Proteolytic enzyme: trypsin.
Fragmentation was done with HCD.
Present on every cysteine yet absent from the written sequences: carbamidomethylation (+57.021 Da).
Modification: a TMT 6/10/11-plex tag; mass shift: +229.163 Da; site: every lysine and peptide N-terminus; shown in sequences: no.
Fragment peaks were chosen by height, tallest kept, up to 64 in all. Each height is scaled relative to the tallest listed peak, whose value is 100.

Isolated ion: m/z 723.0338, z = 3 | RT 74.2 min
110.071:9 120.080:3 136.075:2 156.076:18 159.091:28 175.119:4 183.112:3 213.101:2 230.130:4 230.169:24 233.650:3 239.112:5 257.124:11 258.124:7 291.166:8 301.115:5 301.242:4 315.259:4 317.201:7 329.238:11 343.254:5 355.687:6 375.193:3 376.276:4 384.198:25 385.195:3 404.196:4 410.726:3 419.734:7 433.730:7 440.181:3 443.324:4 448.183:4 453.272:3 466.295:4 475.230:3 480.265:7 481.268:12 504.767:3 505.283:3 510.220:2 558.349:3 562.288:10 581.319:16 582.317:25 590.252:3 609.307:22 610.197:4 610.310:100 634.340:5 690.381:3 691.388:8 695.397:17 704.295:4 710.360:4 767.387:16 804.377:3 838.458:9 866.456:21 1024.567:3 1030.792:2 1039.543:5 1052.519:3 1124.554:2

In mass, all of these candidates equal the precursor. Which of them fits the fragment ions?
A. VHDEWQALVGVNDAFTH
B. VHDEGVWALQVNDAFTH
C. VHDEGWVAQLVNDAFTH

B, that is, VHDEGVWALQVNDAFTH.

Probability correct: 90%
Peak identities:
110.071 → Imm-H
120.080 → Imm-F
156.076 → y1+
159.091 → Imm-W
230.130 → WA-CO internal
230.169 → cleaved tag
233.650 → b2++
239.112 → y2-H2O+
257.124 → y2+
258.124 → WA internal
291.166 → b3++
301.115 → NDA internal
301.242 → a1+
329.238 → b1+
355.687 → b4++
375.193 → b5-H2O++
384.198 → b5++
404.196 → y3+
433.730 → b6++
448.183 → NDAF internal
466.295 → b2+
475.230 → y4+
562.288 → b8++
581.319 → b3+
590.252 → y5+
704.295 → y6+
710.360 → b4+
767.387 → b5+
838.458 → a6+
866.456 → b6+
1052.519 → b7+